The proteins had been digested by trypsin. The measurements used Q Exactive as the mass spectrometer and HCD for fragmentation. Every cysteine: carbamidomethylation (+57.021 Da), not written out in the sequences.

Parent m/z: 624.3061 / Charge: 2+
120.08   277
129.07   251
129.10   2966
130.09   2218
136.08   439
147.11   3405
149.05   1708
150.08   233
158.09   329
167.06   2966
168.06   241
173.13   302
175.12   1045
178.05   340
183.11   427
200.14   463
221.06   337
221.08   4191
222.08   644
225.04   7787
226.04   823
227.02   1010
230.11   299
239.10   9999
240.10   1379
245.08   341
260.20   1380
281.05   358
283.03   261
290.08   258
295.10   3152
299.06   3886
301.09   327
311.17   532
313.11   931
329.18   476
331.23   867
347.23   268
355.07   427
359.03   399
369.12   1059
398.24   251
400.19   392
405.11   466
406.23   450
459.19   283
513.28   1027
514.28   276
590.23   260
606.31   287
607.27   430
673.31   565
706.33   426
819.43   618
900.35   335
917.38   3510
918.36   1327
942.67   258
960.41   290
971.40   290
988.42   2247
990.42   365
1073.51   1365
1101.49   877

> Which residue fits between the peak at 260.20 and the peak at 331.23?
The observed gap, 71.03, agrees with the residue mass of alanine (A), 71.04.

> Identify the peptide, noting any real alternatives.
{"RNEICEDALK": "secure, 99%"}

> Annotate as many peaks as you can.
917.38	b7
147.11	y1
129.10	y1-H2O
988.42	b8
130.09	y1-NH3
260.20	y2
1073.51	y9-H2O
513.28	b4
1101.49	b9
331.23	y3
673.31	b5
405.11	internal-CED
400.19	b3
900.35	b7-NH3
971.40	b8-NH3
459.19	b7++

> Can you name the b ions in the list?
b3, b4, b5, b7, b8 and b9.

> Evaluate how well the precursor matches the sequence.
Referenced to the computed m/z of 624.3061, the error is 0.0 ppm.